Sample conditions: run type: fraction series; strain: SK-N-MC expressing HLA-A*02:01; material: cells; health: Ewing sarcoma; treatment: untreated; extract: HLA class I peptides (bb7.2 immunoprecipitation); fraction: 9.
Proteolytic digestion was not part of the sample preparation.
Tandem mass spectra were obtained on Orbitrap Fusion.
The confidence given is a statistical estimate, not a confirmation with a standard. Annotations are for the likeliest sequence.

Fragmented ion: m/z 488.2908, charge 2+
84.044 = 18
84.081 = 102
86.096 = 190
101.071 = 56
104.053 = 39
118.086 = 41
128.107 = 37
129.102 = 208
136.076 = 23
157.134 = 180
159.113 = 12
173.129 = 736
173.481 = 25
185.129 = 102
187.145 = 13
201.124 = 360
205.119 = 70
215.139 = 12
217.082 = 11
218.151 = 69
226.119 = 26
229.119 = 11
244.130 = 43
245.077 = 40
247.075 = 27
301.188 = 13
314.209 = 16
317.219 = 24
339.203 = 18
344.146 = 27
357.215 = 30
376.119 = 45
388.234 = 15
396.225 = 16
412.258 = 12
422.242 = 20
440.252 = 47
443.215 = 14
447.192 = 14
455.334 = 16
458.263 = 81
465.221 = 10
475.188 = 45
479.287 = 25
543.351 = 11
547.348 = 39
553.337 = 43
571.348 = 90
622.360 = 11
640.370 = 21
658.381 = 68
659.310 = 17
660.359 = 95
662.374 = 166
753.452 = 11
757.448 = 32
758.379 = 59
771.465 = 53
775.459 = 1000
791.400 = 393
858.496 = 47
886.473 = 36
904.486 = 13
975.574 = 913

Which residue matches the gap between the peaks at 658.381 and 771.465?
The residue mass of leucine or isoleucine (L/I) is 113.084, which matches the gap of 113.084.

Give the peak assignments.
118.09 y1 +V
205.12 y2 +S
547.35 y5 +KTL
662.37 y6 +D
775.46 y7 +L
388.23 y7^2
201.12 b2 +TV
314.21 b3 +L
658.38 b6 +DKT
771.47 b7 +L
858.50 b8 +S
757.45 y7-H2O
640.37 b6-H2O
753.45 b7-H2O
173.13 a2
479.29 precursor-H2O^2
975.57 precursor
187.15 internal-TL-CO
215.14 internal-TL
229.12 internal-LD
244.13 internal-DK
357.22 internal-LDK
458.26 internal-LDKT
84.08 imm K-NH3
86.10 imm L/I

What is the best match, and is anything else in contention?
- TVLDKTLSV 99%
Another precursor seems to contribute: ALMDEVVKA [z=2] - b2 185.13, y2 218.15, y3 317.22, b6 659.31, y6 660.36, b7 758.38, y7 791.40, b8 886.47, y8 904.49